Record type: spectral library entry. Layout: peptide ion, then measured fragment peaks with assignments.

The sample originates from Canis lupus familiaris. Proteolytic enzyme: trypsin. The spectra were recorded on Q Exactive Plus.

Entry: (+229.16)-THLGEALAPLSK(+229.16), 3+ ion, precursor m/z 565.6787
```
[101.071]=15
[102.055]=15 [immonium E]
[110.071]=52 [immonium H]
[112.087]=10
[115.087]=12
[116.071]=7
[120.081]=19
[133.043]=7
[136.076]=43
[141.102]=6
[143.118]=11
[155.082]=10
[156.076]=13
[157.134]=5
[158.092]=19
[159.091]=19
[169.096]=8
[169.133]=11
[171.113]=11
[175.119]=56
[175.156]=6
[176.159]=7
[180.077]=5
[183.149]=29
[187.071]=6
[188.160]=6
[197.129]=7
[199.180]=25
[200.139]=6
[201.086]=8
[211.144]=7
[213.087]=20
[215.103]=6
[220.644]=9
[226.118]=6
[227.175]=27
[228.134]=6
[230.170]=100 [cleaved tag]
[248.181]=6
[254.150]=6
[255.145]=7
[258.109]=11 [int. GEA]
[274.186]=9
[286.138]=8
[291.184]=8 [b3^2]
[300.153]=8 [int. LGE]
[301.242]=9
[312.162]=6
[314.181]=6
[319.694]=24 [b4^2]
[321.156]=5
[329.193]=7
[329.239]=17
[331.210]=24
[337.225]=13 [y4^2]
[344.214]=14
[370.218]=19
[376.275]=64 [y1]
[384.216]=79 [b5^2]
[402.255]=6
[405.737]=6
[415.286]=6
[419.734]=96 [b6^2]
[421.669]=11
[428.307]=13
[443.281]=16
[463.307]=58 [y2]
[468.276]=38 [b2]
[476.278]=6 [b7^2]
[487.308]=5
[492.726]=8
[504.334]=27
[505.327]=10
[528.370]=5
[544.294]=9
[556.366]=38
[576.391]=25 [y3]
[581.358]=16 [b3]
[586.275]=20
[617.417]=12
[620.345]=7
[669.451]=12
[673.447]=68 [y4]
[686.418]=7
[688.454]=8
[723.336]=8
[739.428]=6 [a5]
[744.503]=9
[767.422]=13 [b5]
[768.441]=19
[798.491]=12
[803.479]=16
[838.462]=19 [b6]
[855.507]=11
[902.538]=9
[951.543]=9 [b7]
[970.570]=14
[971.565]=16
[973.571]=19
[1022.580]=6 [b8]
```
Assignment confidence: 99%

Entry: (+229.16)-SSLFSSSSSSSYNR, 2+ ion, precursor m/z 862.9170
```
[101.071]=4
[102.055]=8
[110.072]=12
[112.087]=9 [immonium R-17]
[116.071]=4
[120.081]=12 [immonium F]
[133.043]=4
[136.075]=32 [immonium Y]
[138.054]=17
[144.065]=7
[157.060]=6
[158.092]=12 [y1-17]
[168.065]=8
[173.128]=5
[173.150]=7
[175.119]=50 [y1]
[175.156]=5
[176.160]=10
[186.075]=4
[186.154]=4
[188.159]=11
[204.087]=12
[229.167]=4
[230.170]=100 [cleaved tag]
[244.093]=7
[254.122]=4
[255.109]=4
[272.135]=17 [y2-17]
[273.213]=4
[274.092]=6
[289.161]=3 [y2]
[289.208]=12 [a1]
[313.114]=4
[317.201]=24 [b1]
[331.125]=3
[358.231]=9
[376.238]=7 [a2]
[376.277]=20
[386.225]=7 [b2-18]
[404.234]=35 [b2]
[418.173]=4
[433.297]=14
[435.197]=4 [y3-17]
[452.228]=4 [y3]
[463.308]=15
[471.310]=7
[489.325]=13 [a3]
[497.766]=5
[517.318]=31 [b3]
[534.345]=9
[539.256]=4 [y4]
[559.251]=4
[562.335]=4
[585.359]=7
[626.284]=6 [y5]
[635.393]=4
[649.373]=22
[664.387]=20 [b4]
[690.312]=6
[699.399]=9
[700.392]=8
[713.320]=4 [y6]
[733.404]=5 [b5-18]
[751.417]=11 [b5]
[764.398]=10
[773.386]=5
[800.348]=4 [y7]
[818.363]=5
[838.455]=10 [b6]
[841.445]=4
[845.448]=9
[847.915]=6
[848.413]=10
[853.909]=25 [precursor-18^2]
[887.384]=6 [y8]
[907.465]=4 [b7-18]
[923.481]=4
[925.477]=8 [b7]
[974.413]=10 [y9]
[975.438]=5
[1061.440]=16 [y10]
[1099.542]=5 [b9]
[1166.601]=6
[1208.527]=21 [y11]
[1209.508]=12
[1273.599]=4 [b11]
[1321.587]=6 [y12]
[1322.617]=6
[1408.620]=13 [y13]
[1409.647]=7
[1495.644]=9
[1496.662]=10
[1521.696]=4
[1549.678]=5
[1550.690]=9 [b13]
[1551.674]=8
[1552.700]=5
[1553.668]=5
[1566.700]=22
[1567.701]=29
```
Assignment confidence: 99%